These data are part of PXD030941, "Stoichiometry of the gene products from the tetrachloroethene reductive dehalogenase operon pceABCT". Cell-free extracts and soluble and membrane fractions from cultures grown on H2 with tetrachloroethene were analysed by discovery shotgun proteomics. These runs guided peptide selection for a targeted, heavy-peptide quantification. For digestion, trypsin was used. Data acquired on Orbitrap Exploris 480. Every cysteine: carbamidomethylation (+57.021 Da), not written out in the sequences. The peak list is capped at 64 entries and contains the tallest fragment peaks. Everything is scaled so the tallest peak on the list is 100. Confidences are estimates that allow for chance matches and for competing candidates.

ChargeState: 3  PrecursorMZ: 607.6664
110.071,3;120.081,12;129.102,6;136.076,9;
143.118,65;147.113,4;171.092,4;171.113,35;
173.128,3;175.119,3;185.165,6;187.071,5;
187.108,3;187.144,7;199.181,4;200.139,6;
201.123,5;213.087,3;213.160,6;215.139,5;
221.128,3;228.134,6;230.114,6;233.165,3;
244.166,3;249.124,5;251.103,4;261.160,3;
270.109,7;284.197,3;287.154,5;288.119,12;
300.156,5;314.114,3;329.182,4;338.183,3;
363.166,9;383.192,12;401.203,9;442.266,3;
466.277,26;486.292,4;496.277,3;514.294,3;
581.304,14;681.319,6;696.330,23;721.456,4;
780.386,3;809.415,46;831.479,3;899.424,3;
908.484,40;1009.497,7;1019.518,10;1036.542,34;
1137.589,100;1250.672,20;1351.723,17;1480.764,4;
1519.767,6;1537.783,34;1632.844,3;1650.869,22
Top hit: AVLGETITQVIDDYRK
Match probability: 99%
Mods: none; Share of listed intensity explained: 82%; Backbone bonds with an ion: 13 of 15; Neutral mass: 1819.977 Da
Peak annotations: y(1)-18 129.10, immonium Y 136.08, a(2) 143.12, y(1) 147.11, b(2) 171.11, int. VL-28 185.17, int. GE 187.07, int. TI-28 187.14, int. QV-28 200.14, int. VL 213.16, int. TI 215.14, int. QV 228.13, int. TQ 230.11, int. GET-18 270.11, b(3) 284.20, int. GET 288.12, int. LGE 300.16, int. TQV 329.18, int. LGET 401.20, int. ITQV 442.27, y(3) 466.28, y(4) 581.30, y(5) 696.33, y(6) 809.42, y(7) 908.48, y(8)-17 1019.52, y(8) 1036.54, y(9) 1137.59, y(10) 1250.67, y(11) 1351.72, y(12) 1480.76, y(13)-18 1519.77, y(13) 1537.78, y(14)-18 1632.84, y(14) 1650.87